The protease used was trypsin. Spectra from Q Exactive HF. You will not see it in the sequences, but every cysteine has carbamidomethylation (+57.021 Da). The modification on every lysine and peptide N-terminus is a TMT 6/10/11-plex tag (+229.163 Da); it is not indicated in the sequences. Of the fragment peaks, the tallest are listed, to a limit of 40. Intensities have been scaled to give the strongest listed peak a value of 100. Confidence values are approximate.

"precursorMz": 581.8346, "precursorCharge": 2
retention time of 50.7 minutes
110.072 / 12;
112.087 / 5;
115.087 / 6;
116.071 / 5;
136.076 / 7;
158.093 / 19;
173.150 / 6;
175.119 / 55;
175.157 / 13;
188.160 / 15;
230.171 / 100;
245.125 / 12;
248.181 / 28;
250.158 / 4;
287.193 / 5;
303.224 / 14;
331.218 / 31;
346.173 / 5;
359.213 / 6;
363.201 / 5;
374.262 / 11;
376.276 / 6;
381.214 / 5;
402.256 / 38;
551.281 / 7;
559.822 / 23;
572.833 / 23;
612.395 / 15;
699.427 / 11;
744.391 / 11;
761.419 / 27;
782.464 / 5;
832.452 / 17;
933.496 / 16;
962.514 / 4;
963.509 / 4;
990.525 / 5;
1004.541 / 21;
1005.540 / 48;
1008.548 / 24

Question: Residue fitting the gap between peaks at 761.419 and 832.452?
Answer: The interval measures 71.033 and matches alanine (A), residue mass 71.037.

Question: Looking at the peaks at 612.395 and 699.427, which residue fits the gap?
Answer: Gap: 87.032 | Match: serine (S) | Residue mass: 87.032

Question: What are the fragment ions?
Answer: 112.087 imm R-NH3, 158.093 y1-NH3, 175.119 y1, 230.171 intact tag, 245.125 y2-NH3, 303.224 a1, 331.218 b1, 346.173 y3-NH3, 363.201 y3, 374.262 a2, 381.214 y7^2+, 402.256 b2, 551.281 y5, 572.833 parent-H2O^2+, 612.395 b4, 699.427 b5, 744.391 y7-NH3, 761.419 y7, 782.464 b6-H2O, 832.452 y8

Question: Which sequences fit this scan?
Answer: {"TAPLSTTSR": 0.99}